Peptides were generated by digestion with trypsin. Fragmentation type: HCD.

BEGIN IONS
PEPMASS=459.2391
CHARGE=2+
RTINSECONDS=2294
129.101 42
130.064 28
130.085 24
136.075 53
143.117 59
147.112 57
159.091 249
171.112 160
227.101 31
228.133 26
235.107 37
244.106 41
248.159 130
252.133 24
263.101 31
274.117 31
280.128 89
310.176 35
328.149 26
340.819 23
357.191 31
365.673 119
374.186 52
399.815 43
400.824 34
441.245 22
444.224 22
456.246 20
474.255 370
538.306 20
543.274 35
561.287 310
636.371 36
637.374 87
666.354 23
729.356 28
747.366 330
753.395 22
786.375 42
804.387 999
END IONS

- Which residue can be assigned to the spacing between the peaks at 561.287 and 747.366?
  The gap comes to 186.079. The residue that fits is tryptophan (W), residue mass 186.079.

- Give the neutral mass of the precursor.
  Subtract 1.00728 from the m/z and multiply the result by 2: 916.464 Da.

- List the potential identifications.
  IGWSPETK
Est. probability: 0.99
Also possible: none in contention

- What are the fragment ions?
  [(129.10, "y1-H2O+"), (130.09, "y1-NH3+"), (143.12, "a2+"), (147.11, "y1+"), (159.09, "imm. W"), (171.11, "b2+"), (227.10, "int. PE"), (244.11, "int. GW"), (248.16, "y2+"), (274.12, "int. WS"), (328.15, "int. PET"), (357.19, "b3+"), (365.67, "y6-NH3++"), (374.19, "y6++"), (444.22, "b4+"), (456.25, "y4-H2O+"), (474.26, "y4+"), (543.27, "y5-H2O+"), (561.29, "y5+"), (729.36, "y6-H2O+"), (747.37, "y6+"), (786.38, "y7-H2O+"), (804.39, "y7+")]

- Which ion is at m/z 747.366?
  You are looking at y6+ at m/z 747.366, which corresponds to the last 6 residues (WSPETK), charge 1+.